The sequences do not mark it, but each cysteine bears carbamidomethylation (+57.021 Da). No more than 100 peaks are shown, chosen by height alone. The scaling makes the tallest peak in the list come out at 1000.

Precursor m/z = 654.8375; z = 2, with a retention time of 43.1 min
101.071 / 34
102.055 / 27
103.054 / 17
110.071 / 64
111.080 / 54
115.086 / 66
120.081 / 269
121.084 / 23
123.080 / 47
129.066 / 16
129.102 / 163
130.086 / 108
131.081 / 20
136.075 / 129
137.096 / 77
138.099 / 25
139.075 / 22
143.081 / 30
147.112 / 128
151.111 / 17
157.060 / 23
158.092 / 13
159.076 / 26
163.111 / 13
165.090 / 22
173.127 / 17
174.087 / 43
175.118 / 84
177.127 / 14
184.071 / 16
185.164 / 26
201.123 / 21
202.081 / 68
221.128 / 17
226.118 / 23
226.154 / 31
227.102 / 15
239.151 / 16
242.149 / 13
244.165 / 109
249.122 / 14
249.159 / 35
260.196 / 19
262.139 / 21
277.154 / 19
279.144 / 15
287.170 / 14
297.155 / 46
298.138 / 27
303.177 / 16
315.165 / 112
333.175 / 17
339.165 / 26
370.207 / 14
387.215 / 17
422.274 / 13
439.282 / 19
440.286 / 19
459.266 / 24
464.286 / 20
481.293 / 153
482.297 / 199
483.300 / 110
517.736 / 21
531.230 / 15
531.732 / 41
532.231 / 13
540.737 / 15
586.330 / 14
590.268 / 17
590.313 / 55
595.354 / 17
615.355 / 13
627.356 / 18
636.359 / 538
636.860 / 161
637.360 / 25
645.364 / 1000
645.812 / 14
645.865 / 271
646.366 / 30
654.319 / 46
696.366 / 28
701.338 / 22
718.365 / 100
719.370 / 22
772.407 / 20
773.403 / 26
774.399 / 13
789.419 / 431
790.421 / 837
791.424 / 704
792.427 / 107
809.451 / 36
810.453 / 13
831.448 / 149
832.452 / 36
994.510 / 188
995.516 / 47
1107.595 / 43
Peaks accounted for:
m/z 101.071: Imm-Q
m/z 129.102: y1-H2O
m/z 130.086: y1-NH3
m/z 136.075: Imm-Y
m/z 147.112: y1
m/z 174.087: a2
m/z 184.071: b2-H2O
m/z 202.081: b2
m/z 260.196: y2
m/z 287.170: a3
m/z 297.155: b3-H2O
m/z 298.138: b3-NH3
m/z 315.165: b3
m/z 701.338: y6-NH3
m/z 718.365: y6
m/z 719.370: y6 iso1
m/z 831.448: y7
m/z 832.452: y7 iso1
m/z 994.510: y8
m/z 995.516: y8 iso1
m/z 1107.595: y9
Possible sequences:
1) NSLYLQM[Oxidation]NS[Dehydrated]LK (prob. 85%)
Formula: C57H93N15O18S | Cleavages seen: 6 of 10 | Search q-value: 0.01 | Order not shown by the fragments: N1-S2, Q6-S9

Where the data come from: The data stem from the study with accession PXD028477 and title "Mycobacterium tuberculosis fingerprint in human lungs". Species listed for the study: Homo sapiens and Mycobacterium tuberculosis H37Rv. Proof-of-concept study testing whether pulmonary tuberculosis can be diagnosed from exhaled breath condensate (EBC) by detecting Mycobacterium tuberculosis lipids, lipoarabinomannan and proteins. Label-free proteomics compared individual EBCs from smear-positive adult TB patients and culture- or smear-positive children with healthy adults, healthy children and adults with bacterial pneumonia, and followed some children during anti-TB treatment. Conditions of this sample: material: exhaled breath condensate; extract: total protein, trypsin digest. The enzyme used for digestion was trypsin. Data acquired on Q Exactive HF-X.